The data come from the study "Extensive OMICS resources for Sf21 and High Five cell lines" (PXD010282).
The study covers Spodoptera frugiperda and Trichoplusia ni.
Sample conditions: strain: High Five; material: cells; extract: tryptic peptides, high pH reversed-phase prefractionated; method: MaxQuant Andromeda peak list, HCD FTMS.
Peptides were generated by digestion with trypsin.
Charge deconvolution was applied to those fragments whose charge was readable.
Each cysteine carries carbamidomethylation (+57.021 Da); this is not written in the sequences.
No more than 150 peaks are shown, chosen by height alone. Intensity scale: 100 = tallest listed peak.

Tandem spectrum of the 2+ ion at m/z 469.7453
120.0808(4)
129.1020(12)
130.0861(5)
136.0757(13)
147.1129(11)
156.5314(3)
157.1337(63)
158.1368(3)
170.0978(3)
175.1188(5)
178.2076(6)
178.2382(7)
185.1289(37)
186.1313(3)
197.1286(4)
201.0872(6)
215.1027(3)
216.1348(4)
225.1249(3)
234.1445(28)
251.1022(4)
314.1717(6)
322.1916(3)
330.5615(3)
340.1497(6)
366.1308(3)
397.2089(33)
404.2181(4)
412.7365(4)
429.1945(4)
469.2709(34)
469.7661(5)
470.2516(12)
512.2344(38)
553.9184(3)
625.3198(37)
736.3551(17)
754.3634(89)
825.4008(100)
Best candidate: LAEIDYSK [confident, 99%]
Calculated mass: 937.4757 Da
Intensity explained: 82%
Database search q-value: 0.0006
Species: Trichoplusia ni
Observed mass: 937.476 Da
Order taken from the database: none
Ion assignments: y1 = 147.1129; y2 = 234.1445; y3 = 397.2089; y4 = 512.2344; y5 = 625.3198; y6 = 754.3634; y7 = 825.4008; b2 = 185.1289; b3 = 314.1717; y1-18 = 129.1020; y1-17 = 130.0861; y2-18 = 216.1348; y6-18 = 736.3551; a2 = 157.1337; internal AE = 201.0872; internal YS = 251.1022; internal DYS = 366.1308; Y immonium = 136.0757; a2+i = 158.1368; b2+i = 186.1313